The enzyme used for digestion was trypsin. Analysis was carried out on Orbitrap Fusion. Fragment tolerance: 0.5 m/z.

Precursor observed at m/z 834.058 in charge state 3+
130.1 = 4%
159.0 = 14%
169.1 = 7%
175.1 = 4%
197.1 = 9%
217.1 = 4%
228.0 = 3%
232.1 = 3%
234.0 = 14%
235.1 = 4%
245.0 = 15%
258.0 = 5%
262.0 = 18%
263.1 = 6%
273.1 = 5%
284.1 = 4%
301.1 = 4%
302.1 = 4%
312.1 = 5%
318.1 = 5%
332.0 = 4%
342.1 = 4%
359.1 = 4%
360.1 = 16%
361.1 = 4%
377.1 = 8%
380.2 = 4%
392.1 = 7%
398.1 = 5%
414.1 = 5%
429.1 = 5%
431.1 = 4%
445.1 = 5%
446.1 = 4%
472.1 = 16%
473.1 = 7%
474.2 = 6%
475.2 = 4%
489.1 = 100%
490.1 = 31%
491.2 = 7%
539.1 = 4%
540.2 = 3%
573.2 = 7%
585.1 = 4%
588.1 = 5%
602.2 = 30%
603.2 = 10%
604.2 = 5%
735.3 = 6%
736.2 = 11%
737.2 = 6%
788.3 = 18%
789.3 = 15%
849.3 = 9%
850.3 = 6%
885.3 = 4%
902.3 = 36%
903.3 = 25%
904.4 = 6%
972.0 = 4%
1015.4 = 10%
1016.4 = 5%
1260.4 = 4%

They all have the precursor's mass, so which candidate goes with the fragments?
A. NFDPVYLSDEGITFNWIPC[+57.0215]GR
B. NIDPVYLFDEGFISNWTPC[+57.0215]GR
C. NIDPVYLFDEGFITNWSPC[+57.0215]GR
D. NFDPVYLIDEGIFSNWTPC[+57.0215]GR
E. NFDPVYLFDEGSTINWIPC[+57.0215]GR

E = NFDPVYLFDEGSTINWIPC[+57.0215]GR. Matched b and y fragment ions: 15 for A, 8 for B, 7 for C, 12 for D and 17 for E.

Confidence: 0.99
Marked peaks: 159.0 -> Imm-W | 175.1 -> y1 | 232.1 -> y2 | 234.0 -> a2 | 245.0 -> b2-NH3 or y4 2+ | 262.0 -> b2 | 359.1 -> b3-H2O | 360.1 -> b3-NH3 | 361.1 -> b3-NH3 13C | 377.1 -> b3 | 392.1 -> y3 | 472.1 -> y4-NH3 | 489.1 -> y4 | 490.1 -> y4 13C | 573.2 -> b5 | 602.2 -> y5 | 603.2 -> y5 13C | 736.2 -> b6 | 737.2 -> b6 13C | 788.3 -> y6 | 849.3 -> b7 | 850.3 -> b7 13C | 885.3 -> y7-NH3 | 902.3 -> y7 | 903.3 -> y7 13C | 1015.4 -> y8 | 1016.4 -> y8 13C | 1260.4 -> y11